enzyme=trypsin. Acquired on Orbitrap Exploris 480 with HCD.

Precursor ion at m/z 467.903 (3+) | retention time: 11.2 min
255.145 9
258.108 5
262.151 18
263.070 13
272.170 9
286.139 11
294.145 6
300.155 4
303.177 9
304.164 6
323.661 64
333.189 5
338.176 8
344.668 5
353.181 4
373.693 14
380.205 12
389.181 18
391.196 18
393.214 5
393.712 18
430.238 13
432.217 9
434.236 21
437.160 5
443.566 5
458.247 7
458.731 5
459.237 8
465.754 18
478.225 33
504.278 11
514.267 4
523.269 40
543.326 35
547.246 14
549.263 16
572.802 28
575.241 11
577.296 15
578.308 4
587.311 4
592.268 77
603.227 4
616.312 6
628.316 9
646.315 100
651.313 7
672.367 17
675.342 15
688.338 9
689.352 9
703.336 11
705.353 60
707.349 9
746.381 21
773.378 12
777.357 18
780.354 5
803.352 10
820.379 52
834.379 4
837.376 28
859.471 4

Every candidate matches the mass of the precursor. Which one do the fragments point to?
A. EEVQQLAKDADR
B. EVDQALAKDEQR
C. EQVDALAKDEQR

Selected: C, EQVDALAKDEQR.

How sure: 0.99
Fragment assignments: 258.108 (b2), 303.177 (y2), 338.176 (y5²⁺), 373.693 (y6²⁺), 430.238 (y7²⁺), 432.217 (y3), 465.754 (y8²⁺), 514.267 (y9-H2O²⁺), 523.269 (y9²⁺), 547.246 (y4), 572.802 (y10²⁺), 628.316 (y11-NH3²⁺), 675.342 (y5), 746.381 (y6), 859.471 (y7)
Likely interfering peptide: VGEM[Oxidation]ISER (2+), giving 286.139 (b3), 304.164 (y2), 391.196 (y3), 504.278 (y4), 651.313 (y5), 780.354 (y6), 837.376 (y7)